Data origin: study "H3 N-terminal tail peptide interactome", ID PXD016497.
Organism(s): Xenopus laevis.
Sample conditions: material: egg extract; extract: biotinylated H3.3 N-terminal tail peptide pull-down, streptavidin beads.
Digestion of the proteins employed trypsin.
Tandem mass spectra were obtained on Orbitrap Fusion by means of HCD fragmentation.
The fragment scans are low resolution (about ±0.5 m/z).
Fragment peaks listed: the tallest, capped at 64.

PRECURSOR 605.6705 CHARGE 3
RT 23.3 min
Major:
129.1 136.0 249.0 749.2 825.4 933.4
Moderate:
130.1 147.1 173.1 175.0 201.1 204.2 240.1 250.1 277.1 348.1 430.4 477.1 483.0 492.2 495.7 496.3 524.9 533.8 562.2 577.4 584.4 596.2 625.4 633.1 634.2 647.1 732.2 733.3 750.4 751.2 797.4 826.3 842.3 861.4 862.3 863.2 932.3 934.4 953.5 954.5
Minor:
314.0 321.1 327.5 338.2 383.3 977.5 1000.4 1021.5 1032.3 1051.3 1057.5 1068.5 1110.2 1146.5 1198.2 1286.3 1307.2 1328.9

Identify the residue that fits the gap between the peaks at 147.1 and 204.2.
Observed difference: 57.1. Matching residue: glycine (G). Residue mass: 57.0.

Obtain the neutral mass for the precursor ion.
With 1.00728 as the proton mass, (m/z − 1.00728) × 3 = 1813.990 Da.

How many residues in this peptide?
Residues: 17.

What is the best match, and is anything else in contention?
- RIILEAEKIDGGSTQGK	high

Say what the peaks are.
m/z 129.1: a1 or y1-H2O
m/z 136.0: b2 2+
m/z 147.1: y1
m/z 204.2: y2
m/z 249.0: b4 2+
m/z 314.0: y3-H2O
m/z 383.3: b3
m/z 477.1: b8 2+
m/z 495.7: y10 2+
m/z 496.3: b4
m/z 524.9: b9-H2O 2+
m/z 533.8: b9 2+
m/z 596.2: y12 2+
m/z 625.4: b5
m/z 749.2: y8
m/z 750.4: y8 13C
m/z 797.4: a7 or b15-H2O 2+
m/z 825.4: b7
m/z 826.3: b7 13C
m/z 862.3: y9
m/z 863.2: y9 13C
m/z 953.5: b8

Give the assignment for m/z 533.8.
For m/z 533.8, the assignment is b9 2+: the first 9 residues (RIILEAEKI), charge 2+.

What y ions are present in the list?
y1, y2, y8, y9, y10 and y12.

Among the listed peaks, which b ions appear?
b2, b3, b4, b5, b7, b8 and b9.

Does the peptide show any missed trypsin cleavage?
2: after R1 and K8.